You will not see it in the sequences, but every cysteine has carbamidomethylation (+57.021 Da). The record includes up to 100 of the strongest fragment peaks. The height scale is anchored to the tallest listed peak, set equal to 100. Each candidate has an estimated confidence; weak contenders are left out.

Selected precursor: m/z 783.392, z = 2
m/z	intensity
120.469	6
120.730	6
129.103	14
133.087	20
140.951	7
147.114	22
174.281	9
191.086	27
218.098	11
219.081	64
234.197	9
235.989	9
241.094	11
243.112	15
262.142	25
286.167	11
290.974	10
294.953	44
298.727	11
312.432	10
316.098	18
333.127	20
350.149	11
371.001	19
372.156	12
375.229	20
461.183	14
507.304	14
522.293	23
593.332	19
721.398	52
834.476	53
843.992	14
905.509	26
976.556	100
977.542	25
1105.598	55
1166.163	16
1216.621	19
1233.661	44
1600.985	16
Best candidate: M[Oxidation]ANQEAAIQAFLDK 99%
Mods: oxidation on M1
Elemental formula: C67H108N18O23S
Explained intensity: 69%
Backbone bonds with an ion: 12 of 13
From protein: IQ motif and ubiquitin-like domain-containing protein (IQUB, Q8NA54)
Species: Homo sapiens
Neutral mass: 1564.769 Da
Peak labels:
m/z 129.10: y1-H2O+
m/z 147.11: y1+
m/z 191.09: a2+
m/z 219.08: b2+
m/z 243.11: int. NQ
m/z 262.14: y2+
m/z 316.10: b3-NH3+
m/z 333.13: b3+
m/z 372.16: int. NQE
m/z 375.23: y3+
m/z 461.18: b4+
m/z 522.29: y4+
m/z 593.33: y5+
m/z 721.40: y6+
m/z 834.48: y7+
m/z 905.51: y8+
m/z 976.56: y9+
m/z 1105.60: y10+
m/z 1216.62: y11-NH3+
m/z 1233.66: y11+

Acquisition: Material from Homo sapiens was analysed. MS2 fragmentation method: HCD.